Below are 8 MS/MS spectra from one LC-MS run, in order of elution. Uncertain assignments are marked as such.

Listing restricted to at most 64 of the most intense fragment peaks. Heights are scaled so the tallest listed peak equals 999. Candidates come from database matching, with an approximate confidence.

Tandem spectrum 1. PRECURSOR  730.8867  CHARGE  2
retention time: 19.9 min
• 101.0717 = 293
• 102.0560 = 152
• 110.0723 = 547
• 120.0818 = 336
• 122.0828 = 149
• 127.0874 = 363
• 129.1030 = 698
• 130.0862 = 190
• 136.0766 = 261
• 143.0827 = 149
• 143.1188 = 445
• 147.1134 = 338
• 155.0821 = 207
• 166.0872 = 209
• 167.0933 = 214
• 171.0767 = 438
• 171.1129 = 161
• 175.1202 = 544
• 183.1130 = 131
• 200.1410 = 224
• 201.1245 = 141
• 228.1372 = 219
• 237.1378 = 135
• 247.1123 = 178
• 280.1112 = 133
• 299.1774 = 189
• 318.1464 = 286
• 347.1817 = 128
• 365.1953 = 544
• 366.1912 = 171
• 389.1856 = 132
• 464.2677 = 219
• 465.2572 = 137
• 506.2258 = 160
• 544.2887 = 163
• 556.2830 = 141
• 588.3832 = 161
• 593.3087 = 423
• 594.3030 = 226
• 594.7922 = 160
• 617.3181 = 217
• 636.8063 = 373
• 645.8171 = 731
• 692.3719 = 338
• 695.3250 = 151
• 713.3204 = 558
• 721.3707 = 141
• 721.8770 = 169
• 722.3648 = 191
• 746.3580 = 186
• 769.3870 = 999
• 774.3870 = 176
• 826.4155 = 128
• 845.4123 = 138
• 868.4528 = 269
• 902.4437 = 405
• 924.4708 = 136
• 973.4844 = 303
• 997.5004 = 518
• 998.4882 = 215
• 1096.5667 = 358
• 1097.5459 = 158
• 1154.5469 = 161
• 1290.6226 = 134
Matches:
1) GIH(+57.02)VEVPPAEAER | tentative
2) (+57.02)-GIHVEVPPAEAER | speculative
Positional isomers that this scan does not fully resolve.
Assignments for the first candidate:
immonium E	102.0560
immonium H	110.0723
a2+	143.1188
b2+	171.1129
y1+	175.1202
b3-H2O+	347.1817
b3+	365.1953
b4+	464.2677
b5+	593.3087
y11++	645.8171
b6+	692.3719
precursor-H2O++	721.8770
precursor-NH3++	722.3648
y7+	769.3870
y8+	868.4528
y9+	997.5004
y10+	1096.5667
y11+	1290.6226

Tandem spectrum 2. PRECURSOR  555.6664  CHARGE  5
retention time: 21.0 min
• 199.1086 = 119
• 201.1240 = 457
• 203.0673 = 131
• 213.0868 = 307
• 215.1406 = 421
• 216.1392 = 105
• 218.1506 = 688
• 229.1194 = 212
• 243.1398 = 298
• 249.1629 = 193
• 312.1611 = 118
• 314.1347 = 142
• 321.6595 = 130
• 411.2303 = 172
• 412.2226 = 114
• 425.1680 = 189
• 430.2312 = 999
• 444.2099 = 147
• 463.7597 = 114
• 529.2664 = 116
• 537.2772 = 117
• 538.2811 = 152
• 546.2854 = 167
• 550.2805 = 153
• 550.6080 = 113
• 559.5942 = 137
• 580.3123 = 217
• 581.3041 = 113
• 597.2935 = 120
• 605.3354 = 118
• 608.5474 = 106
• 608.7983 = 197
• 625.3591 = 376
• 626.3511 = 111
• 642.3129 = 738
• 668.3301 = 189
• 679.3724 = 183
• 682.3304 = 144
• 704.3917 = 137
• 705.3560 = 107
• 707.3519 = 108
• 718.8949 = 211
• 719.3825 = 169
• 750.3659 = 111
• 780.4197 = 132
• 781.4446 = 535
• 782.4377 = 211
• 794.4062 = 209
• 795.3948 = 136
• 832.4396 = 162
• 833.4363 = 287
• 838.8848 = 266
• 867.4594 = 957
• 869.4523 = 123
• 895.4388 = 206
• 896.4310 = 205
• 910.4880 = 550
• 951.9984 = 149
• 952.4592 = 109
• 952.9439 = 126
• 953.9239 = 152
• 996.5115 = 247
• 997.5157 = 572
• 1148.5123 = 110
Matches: unassigned

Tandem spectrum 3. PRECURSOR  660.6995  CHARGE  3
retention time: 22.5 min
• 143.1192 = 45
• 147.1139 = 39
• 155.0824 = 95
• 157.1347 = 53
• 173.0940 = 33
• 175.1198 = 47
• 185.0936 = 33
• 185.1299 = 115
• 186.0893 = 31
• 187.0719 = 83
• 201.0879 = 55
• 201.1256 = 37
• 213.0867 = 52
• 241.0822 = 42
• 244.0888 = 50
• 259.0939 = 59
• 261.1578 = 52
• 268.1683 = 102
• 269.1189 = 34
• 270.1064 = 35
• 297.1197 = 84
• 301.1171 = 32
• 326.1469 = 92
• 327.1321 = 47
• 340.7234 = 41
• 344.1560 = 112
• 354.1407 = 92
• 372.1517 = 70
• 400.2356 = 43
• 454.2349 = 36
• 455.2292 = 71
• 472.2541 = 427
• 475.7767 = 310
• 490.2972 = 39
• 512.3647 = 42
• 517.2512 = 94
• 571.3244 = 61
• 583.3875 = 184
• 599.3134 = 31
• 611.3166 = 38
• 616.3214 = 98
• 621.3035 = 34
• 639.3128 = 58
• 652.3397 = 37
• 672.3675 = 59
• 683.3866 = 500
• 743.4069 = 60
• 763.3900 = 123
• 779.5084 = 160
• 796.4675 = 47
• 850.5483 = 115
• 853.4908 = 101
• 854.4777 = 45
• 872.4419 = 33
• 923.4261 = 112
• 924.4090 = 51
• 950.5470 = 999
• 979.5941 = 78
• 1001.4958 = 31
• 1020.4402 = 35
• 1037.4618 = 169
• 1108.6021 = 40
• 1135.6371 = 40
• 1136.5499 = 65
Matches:
1) E(+14.02)K(+14.02)LIAPVAEEEATVPNNK | good
Calculated mass: 1979.0575 Da
Backbone bonds with an ion: 12 of 17
Assignments:
y1+	147.1139
y2+	261.1578
b2-H2O+	268.1683
int. PNN	326.1469
b6++	340.7234
y4-NH3+	455.2292
y4+	472.2541
b9++	490.2972
y5+	571.3244
b5+	583.3875
y6+	672.3675
y7+	743.4069
b7+	779.5084
b8+	850.5483
y8+	872.4419
b9+	979.5941
y9+	1001.4958

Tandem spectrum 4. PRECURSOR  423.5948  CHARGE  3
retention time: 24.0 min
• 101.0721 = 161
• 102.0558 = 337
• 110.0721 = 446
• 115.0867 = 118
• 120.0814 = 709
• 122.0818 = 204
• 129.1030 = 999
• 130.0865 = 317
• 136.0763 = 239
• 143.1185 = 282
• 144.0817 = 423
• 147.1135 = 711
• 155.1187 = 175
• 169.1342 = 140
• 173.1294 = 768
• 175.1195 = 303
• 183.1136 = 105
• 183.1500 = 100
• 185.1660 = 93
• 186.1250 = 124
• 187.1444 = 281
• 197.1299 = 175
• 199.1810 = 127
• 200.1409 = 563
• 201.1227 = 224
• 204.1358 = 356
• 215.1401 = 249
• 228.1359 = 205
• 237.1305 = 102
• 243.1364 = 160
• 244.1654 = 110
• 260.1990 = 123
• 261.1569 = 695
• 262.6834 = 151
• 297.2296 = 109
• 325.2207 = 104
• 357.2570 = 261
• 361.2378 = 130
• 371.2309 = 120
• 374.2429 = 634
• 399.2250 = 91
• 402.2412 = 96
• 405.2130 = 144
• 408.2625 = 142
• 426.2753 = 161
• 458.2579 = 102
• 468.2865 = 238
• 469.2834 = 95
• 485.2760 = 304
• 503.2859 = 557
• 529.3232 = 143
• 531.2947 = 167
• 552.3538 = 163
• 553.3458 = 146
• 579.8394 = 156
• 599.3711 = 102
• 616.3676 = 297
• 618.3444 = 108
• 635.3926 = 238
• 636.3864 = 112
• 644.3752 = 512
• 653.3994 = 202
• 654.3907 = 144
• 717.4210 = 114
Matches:
1) (+57.02)-GIKPVTLELGGK | fair
Assignments:
immonium E	102.0558
y1-H2O+	129.1030
y1-NH3+	130.0865
y1+	147.1135
y2-H2O+	186.1250
a2+	200.1409
y2+	204.1358
b2+	228.1359
y3+	261.1569
y4+	374.2429
int. KPVT	426.2753
y5-H2O+	485.2760
y5+	503.2859
b5+	552.3538
y6+	616.3676
b6-H2O+	635.3926
b6+	653.3994
y7+	717.4210

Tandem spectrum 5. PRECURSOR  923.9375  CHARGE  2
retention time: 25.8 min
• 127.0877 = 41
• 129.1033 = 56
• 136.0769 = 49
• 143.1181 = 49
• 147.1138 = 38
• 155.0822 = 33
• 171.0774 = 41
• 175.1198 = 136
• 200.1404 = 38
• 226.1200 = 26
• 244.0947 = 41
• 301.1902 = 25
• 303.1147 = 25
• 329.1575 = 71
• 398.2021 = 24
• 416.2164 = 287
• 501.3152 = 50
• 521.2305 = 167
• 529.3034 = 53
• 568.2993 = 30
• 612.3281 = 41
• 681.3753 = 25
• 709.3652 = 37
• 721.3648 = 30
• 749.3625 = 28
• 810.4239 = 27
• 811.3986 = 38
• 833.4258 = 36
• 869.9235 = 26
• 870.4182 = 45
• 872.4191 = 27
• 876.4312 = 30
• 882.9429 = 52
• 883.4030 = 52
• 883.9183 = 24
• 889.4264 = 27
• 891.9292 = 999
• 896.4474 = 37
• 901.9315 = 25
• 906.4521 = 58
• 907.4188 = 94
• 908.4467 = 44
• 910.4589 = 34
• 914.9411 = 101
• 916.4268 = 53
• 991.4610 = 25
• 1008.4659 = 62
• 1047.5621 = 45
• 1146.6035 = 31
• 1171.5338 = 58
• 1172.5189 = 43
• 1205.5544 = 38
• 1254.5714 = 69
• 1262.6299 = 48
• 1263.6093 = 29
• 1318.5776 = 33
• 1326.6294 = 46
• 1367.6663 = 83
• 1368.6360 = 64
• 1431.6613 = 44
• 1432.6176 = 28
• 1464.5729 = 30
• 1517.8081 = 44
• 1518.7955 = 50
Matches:
1) K(+14.02)GTDIM(+15.99)YTGTLDC(+57.02)WR | good
Calculated mass: 1845.8390 Da
Backbone bonds with an ion: 9 of 14
Assignments:
immonium Y	136.0769
y1+	175.1198
b2+	200.1404
b3+	301.1902
b4-H2O+	398.2021
b4+	416.2164
y3+	521.2305
b5+	529.3034
y7+	907.4188
precursor-H2O++	914.9411
y8+	1008.4659
y9+	1171.5338
y10-CH4SO+	1254.5714
b12-CH4SO+	1262.6299
y10+	1318.5776
b12+	1326.6294
y11+	1431.6613

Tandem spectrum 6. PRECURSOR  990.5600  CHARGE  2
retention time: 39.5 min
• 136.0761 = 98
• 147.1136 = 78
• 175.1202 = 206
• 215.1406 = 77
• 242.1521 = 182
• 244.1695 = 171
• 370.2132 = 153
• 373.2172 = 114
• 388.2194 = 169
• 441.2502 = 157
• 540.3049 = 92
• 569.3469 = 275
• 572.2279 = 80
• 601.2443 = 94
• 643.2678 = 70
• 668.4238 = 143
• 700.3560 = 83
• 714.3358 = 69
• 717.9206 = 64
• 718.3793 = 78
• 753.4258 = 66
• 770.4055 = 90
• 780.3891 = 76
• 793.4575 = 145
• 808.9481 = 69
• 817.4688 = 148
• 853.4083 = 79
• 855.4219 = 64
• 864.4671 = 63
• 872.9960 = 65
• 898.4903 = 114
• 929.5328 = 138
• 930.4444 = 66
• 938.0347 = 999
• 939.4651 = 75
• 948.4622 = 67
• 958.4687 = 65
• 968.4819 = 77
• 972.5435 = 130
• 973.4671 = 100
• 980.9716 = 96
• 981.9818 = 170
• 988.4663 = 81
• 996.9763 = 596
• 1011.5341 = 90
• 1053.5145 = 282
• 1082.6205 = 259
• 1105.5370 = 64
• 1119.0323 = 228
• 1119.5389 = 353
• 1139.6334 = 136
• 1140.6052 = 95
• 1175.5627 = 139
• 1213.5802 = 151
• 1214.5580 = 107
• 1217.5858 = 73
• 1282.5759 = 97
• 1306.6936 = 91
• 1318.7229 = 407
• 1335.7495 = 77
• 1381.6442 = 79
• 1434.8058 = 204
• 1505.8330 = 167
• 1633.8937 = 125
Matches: unidentified

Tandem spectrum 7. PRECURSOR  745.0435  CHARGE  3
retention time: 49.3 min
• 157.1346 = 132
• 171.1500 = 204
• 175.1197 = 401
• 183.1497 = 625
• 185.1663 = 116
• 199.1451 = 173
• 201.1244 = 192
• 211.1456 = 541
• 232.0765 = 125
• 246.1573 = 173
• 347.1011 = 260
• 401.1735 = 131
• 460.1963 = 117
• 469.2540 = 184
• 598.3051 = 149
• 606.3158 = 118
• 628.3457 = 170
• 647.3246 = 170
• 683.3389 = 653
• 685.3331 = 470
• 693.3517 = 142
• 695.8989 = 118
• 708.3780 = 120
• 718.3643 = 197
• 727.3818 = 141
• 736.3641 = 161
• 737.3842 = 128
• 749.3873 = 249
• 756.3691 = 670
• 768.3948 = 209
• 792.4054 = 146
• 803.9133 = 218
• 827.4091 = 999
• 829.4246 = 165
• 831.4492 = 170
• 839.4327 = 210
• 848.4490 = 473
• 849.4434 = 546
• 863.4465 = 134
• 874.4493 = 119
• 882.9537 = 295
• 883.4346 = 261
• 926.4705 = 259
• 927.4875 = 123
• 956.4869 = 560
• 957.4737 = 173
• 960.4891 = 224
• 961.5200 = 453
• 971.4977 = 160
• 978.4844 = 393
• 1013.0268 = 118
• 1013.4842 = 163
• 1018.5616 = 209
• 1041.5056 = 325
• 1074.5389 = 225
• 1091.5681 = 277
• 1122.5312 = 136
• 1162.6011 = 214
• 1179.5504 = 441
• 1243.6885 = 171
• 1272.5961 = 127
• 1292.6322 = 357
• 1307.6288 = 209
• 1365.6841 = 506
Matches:
1) AGYTDK(+57.02)VVIGMDVAASEFFR | speculative
2) (+57.02)-AGYTDKVVIGMDVAASEFFR | speculative
3) AGYTD(+57.02)KVVIGMDVAASEFFR | speculative
Positional isomers that this scan does not fully resolve.
Assignments for the first candidate:
y1+	175.1197
y3+	469.2540
y4+	598.3051
y5+	685.3331
y6+	756.3691
y7+	827.4091
y15++	863.4465
y8+	926.4705
y17++	971.4977
y9+	1041.5056
b12+	1307.6288

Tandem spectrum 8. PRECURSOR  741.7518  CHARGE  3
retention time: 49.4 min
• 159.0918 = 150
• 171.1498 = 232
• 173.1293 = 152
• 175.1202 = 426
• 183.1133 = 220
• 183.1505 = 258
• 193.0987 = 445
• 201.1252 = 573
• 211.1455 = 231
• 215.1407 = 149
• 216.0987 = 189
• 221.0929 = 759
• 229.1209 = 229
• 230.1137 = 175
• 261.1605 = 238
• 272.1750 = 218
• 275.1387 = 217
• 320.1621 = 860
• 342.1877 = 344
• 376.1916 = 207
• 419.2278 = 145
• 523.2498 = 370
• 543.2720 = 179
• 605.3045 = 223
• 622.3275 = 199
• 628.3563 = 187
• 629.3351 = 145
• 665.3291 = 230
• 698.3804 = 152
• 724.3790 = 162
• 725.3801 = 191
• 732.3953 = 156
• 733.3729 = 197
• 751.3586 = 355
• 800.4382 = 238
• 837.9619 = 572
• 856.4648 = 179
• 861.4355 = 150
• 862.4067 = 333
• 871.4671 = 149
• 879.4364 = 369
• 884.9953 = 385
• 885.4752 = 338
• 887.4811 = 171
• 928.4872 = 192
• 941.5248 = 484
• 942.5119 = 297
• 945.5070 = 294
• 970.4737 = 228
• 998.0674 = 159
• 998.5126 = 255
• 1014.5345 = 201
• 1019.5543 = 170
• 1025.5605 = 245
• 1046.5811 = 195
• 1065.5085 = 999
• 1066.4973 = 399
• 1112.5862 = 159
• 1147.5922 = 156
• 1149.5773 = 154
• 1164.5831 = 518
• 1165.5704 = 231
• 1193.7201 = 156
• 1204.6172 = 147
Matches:
1) MPILGLGTWK(+14.02)SPPGQVTEAVK | speculative
Assignments:
immonium W	159.0918
b3+	342.1877
y6-H2O+	628.3563
y16++	856.4648
y17++	884.9953
y18++	941.5248
b18-NH3++	945.5070
y19++	998.0674
y10+	1025.5605
y20++	1046.5811
y11+	1112.5862

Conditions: Sample organism: Homo sapiens. Sample details: material: kidney biopsy, formalin-fixed paraffin-embedded; clinical group: focal segmental glomerulosclerosis (children). Digestion of the proteins employed trypsin. The fragmentation method was HCD, and the measurements were made on Q Exactive HF.